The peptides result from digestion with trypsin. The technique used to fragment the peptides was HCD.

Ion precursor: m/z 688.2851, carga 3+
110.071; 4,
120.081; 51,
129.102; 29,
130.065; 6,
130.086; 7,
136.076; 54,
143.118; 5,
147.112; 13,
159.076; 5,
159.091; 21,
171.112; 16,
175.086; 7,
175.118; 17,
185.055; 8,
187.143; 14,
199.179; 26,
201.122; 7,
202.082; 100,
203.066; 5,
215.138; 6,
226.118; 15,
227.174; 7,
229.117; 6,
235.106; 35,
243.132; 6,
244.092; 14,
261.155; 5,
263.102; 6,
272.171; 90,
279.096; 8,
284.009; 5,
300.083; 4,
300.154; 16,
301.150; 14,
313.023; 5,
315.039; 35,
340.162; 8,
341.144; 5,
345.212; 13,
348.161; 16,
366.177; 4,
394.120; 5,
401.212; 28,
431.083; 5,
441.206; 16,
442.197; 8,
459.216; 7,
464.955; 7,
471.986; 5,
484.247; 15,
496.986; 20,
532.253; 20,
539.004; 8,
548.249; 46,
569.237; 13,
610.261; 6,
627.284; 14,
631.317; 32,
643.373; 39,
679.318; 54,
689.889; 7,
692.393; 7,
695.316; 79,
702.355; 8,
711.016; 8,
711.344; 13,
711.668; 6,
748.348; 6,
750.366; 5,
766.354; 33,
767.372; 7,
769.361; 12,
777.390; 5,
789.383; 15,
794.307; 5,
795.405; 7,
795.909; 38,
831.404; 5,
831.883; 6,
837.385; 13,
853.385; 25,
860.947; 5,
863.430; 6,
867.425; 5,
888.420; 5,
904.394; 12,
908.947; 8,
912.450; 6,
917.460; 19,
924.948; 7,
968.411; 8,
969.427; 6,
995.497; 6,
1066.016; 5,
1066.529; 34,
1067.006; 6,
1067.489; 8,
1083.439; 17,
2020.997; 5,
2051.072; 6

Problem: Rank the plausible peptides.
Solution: SNVGTWGDYDDSAFM(+15.99)EPR
Confidence in the match: 99%

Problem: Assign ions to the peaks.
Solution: 202.082 = b2+; 272.171 = y2+; 695.316 = y5+; 136.076 = imm. Y; 120.081 = imm. F; 548.249 = y4+; 766.354 = y6+; 631.317 = y5-CH4SO+; 401.212 = y3+; 853.385 = y7+; 159.091 = imm. W; 175.118 = y1+; 1083.439 = y9+; 441.206 = b5-H2O+; 348.161 = y5++; 484.247 = y4-CH4SO+; 789.383 = y7-CH4SO+; 301.150 = b3+; 627.284 = b6-H2O+; 185.055 = b2-NH3+; 968.411 = y8+; 702.355 = y6-CH4SO+; 340.162 = b4-H2O+; 279.096 = DY internal; 459.216 = b5+; 748.348 = y6-H2O+; 341.144 = b4-NH3+; 794.307 = y13-NH3++; 203.066 = DS internal; 159.076 = GT internal

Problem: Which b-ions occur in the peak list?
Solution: b2, b3 and b5.

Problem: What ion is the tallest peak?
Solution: The identity of the m/z 202.082 peak is b2+: the first 2 residues (SN), charge 1+.